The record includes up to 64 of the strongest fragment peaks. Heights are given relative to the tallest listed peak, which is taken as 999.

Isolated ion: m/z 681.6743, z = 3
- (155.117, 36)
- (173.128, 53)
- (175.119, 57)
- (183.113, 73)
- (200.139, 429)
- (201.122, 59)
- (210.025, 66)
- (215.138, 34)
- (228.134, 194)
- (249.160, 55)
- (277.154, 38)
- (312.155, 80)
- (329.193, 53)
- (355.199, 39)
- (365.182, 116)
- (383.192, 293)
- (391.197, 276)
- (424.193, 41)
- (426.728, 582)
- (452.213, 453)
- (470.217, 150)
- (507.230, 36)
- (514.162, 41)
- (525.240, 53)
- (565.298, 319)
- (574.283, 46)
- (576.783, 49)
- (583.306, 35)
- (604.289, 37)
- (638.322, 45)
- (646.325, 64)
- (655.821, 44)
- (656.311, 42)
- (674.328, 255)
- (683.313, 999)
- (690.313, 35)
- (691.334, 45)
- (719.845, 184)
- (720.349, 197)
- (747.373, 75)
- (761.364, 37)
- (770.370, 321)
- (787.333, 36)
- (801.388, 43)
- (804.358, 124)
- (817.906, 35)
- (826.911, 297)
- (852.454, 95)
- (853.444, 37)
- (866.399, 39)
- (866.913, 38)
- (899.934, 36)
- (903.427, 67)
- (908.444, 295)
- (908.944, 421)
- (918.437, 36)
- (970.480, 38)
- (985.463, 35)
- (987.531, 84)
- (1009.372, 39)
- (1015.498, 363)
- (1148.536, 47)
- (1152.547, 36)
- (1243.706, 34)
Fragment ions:
mz,ion
175.119,y1 +R
329.193,y3 +PG
604.289,y6 +SGM
918.437,y10
1015.498,y11 +P
1152.547,y12 +H
576.783,y12^2+
655.821,y14^2+ +GT
691.334,y15^2+ +A
719.845,y16^2+ +G
770.370,y17^2+ +T
826.911,y18^2+ +L
908.444,y19^2+ +Y
228.134,b2 +NL
391.197,b3 +Y
761.364,y17-18^2+
817.906,y18-18^2+
899.934,y19-17^2+
200.139,a2
720.349,y16^2+ 13C
908.944,y19^2+ 13C
Candidates:
#1 NLYLTGAGTHPGGSISGMPGR (very strong, 99%)
Theoretical neutral mass: 2042.0004 Da
Precursor mass error: +0.3 ppm
Matched intensity: 41%
Cleavages seen: 12 of 20
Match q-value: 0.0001
From protein: Pyridine nucleotide-disulfide oxidoreductase domain-containing protein 2 (crtO, Q55808)
Species: Synechocystis sp.

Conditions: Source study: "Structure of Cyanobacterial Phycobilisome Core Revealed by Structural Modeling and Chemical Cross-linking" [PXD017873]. The sample was taken from Synechocystis sp. PCC 6803 substr. GT-S. Digestion enzyme: trypsin. Spectrometer: Q Exactive HF.